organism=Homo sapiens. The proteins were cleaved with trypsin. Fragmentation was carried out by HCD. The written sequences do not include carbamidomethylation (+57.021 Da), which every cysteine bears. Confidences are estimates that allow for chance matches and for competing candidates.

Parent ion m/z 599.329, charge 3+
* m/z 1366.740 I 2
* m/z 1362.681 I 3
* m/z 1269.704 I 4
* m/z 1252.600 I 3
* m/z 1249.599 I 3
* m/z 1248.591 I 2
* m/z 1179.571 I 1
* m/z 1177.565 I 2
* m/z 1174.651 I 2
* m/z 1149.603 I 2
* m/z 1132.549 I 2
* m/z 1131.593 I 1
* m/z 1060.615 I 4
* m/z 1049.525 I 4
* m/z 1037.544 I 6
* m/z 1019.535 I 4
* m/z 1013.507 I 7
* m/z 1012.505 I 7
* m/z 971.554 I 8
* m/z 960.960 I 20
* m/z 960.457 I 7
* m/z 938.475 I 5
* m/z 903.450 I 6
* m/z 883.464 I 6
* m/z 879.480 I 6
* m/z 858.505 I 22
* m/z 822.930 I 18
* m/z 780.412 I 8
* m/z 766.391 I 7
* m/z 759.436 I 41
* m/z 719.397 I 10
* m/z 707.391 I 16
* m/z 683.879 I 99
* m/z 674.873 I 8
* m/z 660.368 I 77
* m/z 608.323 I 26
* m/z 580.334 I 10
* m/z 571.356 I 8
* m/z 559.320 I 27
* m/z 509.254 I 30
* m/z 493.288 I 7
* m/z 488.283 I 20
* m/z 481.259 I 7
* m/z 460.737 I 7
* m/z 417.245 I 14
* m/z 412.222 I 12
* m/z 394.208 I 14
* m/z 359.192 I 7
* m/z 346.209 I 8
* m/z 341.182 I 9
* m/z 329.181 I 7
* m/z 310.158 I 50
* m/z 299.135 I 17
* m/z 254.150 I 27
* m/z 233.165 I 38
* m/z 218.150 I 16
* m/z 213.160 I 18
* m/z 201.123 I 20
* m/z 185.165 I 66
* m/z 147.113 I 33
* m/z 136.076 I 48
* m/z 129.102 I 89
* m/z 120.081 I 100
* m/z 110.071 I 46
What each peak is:
683.879  y12^2
129.102  y1-H2O
660.368  y7
759.436  y8
147.113  y1
509.254  internal PGK[+226.0776]
559.320  y6
254.150  b3-H2O
608.323  internal PGK[+226.0776]V
858.505  y9
488.283  y5
201.123  y2-NH3
218.150  y2
707.391  internal PGK[+226.0776]VV
417.245  y4
412.222  b5-H2O
719.397  y13^2
341.182  b4-H2O
346.209  y3
674.873  y12-H2O^2
329.181  y3-NH3
460.737  b8-H2O^2
359.192  b4
1037.544  b9
938.475  b8
1019.535  b9-H2O
1269.704  y11
1366.740  y12
Proposed sequence: GTISAPGK[+226.0776]VVTAAAQAK
Est. probability: 90%
Also possible: none in contention
Mods: biotinylation on K8; Monoisotopic mass: 1794.9662 Da; Intensity explained: 54%; Backbone bonds with an ion: 12 of 16; Measured neutral mass: 1794.965 Da